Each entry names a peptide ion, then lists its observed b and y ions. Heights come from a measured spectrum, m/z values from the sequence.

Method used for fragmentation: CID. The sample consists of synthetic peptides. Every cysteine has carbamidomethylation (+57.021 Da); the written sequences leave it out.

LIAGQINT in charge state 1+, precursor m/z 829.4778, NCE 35
  298.213  200 "b3"
  347.193  300 "y3"
  355.234  300 "b4"
  475.251  400 "y4"
  483.293  5698 "b5"
  532.273  1100 "y5"
  596.377  10000 "b6"
  603.310  6099 "y6"
  710.420  6699 "b7"
  716.394  200 "y7"

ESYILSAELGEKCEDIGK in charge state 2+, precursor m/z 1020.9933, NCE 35
  317.218  3779 "y3"
  380.145  854 "b3"
  432.245  1219 "y4"
  493.229  1464 "b4"
  518.242  488 "y9^2"
  561.288  1342 "y5"
  574.784  244 "y10^2"
  606.313  1097 "b5"
  639.306  366 "y11^2"
  660.838  244 "b12^2"
  674.824  732 "y12^2"
  693.345  488 "b6"
  718.340  2317 "y13^2"
  721.319  4756 "y6"
  740.853  366 "b13^2"
  764.383  975 "b7"
  774.882  5122 "y14^2"
  805.374  732 "b14^2"
  831.424  3901 "y15^2"
  849.413  6709 "y7"
  862.888  244 "b15^2"
  893.425  2439 "b8"
  912.956  1951 "y16^2"
  919.430  610 "b16^2"
  947.941  1097 "b17^2"
  956.472  1830 "y17^2"
  978.456  3901 "y8"
  1006.509  1342 "b9"
  1035.478  8901 "y9"
  1063.531  488 "b10"
  1148.562  7075 "y10"
  1192.573  1708 "b11"
  1277.604  5366 "y11"
  1348.641  4634 "y12"
  1435.673  10000 "y13"
  1480.699  488 "b13"
  1548.757  3538 "y14"
  1609.741  1219 "b14"
  1724.768  4146 "b15"
  1837.852  1951 "b16"
  1894.874  610 "b17"

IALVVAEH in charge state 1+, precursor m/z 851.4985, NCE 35
  285.119  600 "y2"
  298.213  600 "b3"
  356.156  3899 "y3"
  397.281  1500 "b4"
  455.225  3899 "y4"
  496.349  1500 "b5"
  554.293  1899 "y5"
  567.386  3601 "b6"
  667.377  2700 "y6"
  696.429  10000 "b7"
  738.414  300 "y7"

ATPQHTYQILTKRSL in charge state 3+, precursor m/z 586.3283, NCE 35
  359.235  513 "y6^2"
  375.235  257 "y3"
  415.777  257 "y7^2"
  479.806  513 "y8^2"
  503.330  769 "y4"
  520.762  1796 "b9^2"
  561.338  513 "y9^2"
  577.304  2309 "b10^2"
  604.378  1539 "y5"
  611.861  1026 "y10^2"
  680.391  2821 "y11^2"
  717.462  1026 "y6"
  744.420  2052 "y12^2"
  792.946  10000 "y13^2"
  813.442  257 "b14^2"
  830.546  513 "y7"

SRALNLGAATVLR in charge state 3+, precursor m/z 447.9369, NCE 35
  175.119  1951 "y1"
  244.140  732 "b2"
  271.656  1951 "b5^2"
  280.182  1708 "y5^2"
  288.203  3416 "y2"
  315.178  732 "b3"
  328.198  3901 "b6^2"
  344.211  1708 "y7^2"
  356.709  6831 "b7^2"
  387.271  5122 "y3"
  392.227  5854 "b8^2"
  400.753  1219 "y8^2"
  427.746  9268 "b9^2"
  428.262  7319 "b4"
  478.270  5122 "b10^2"
  488.319  10000 "y4"
  514.317  732 "y10^2"
  527.804  3660 "b11^2"
  542.305  3660 "b5"
  549.835  1219 "y11^2"
  559.356  7075 "y5"
  584.346  2927 "b12^2"
  627.886  488 "y12^2"
  630.393  2927 "y6"
  655.389  2195 "b6"
  687.415  2195 "y7"
  712.410  2927 "b7"
  783.447  1464 "b8"

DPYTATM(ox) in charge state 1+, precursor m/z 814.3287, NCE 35
  267.101  1000 "y2"
  338.138  800 "y3"
  376.150  600 "b3"
  439.186  2300 "y4"
  477.198  2700 "b4"
  548.235  3501 "b5"
  602.249  1500 "y5"
  649.283  10000 "b6"
  699.302  800 "y6"

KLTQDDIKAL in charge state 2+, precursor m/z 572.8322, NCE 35
  203.139  1200 "y2"
  242.186  1801 "b2"
  331.234  1600 "y3"
  343.234  300 "b3"
  444.318  5498 "y4"
  471.293  1300 "b4"
  507.285  9399 "b9^2"
  559.345  900 "y5"
  586.320  1300 "b5"
  674.372  600 "y6"
  701.346  9502 "b6"
  802.430  400 "y7"
  814.430  10000 "b7"
  903.478  2600 "y8"
  942.525  5801 "b8"
  1016.562  2000 "y9"

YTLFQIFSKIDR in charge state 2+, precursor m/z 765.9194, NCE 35
  265.118  400 "b2"
  290.146  500 "y2"
  378.202  500 "b3"
  403.230  1400 "y3"
  439.758  300 "y7^2"
  503.788  700 "y8^2"
  525.271  600 "b4"
  531.325  1801 "y4"
  577.322  5000 "y9^2"
  618.357  6001 "y5"
  621.350  200 "b10^2"
  633.864  8599 "y10^2"
  653.329  1100 "b5"
  684.388  3601 "y11^2"
  878.509  10000 "y7"
  913.482  500 "b7"
  1000.514  300 "b8"
  1006.568  8901 "y8"
  1128.609  300 "b9"
  1153.636  5000 "y9"
  1241.693  800 "b10"
  1266.720  1600 "y10"
  1356.720  2400 "b11"